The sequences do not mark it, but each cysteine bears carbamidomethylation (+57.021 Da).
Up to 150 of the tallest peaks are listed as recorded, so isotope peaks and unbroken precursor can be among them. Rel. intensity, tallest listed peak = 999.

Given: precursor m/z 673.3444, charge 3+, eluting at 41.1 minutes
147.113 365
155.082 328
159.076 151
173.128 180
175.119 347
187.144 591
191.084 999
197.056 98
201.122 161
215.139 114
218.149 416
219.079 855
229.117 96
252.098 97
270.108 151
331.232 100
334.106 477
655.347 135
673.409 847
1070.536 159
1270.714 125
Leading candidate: M[Oxidation]ADLETAGELRPTQASLAK
Probability: 90%
Calculated mass: 2017.0150 Da
Share of listed intensity explained: 62%
Bond coverage: 6 of 18
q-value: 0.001
Order taken from the database: M1-A2, L4-A7, G8-S16
Annotated peaks:
147.11	y1
218.15	y2
331.23	y3
1270.71	y12
219.08	b2
334.11	b3
201.12	y2-NH3
155.08	b2-CH4SO
270.11	b3-CH4SO
191.08	a2
159.08	int(AS)
229.12	int(DL)

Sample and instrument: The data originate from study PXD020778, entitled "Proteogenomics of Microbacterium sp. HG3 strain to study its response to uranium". The sample comes from Microbacterium sp. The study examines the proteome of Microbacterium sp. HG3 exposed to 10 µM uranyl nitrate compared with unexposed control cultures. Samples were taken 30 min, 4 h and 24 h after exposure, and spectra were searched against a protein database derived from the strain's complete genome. Sample details: strain: HG3. The peptides come from proteins digested with trypsin. The data come from Q Exactive HF.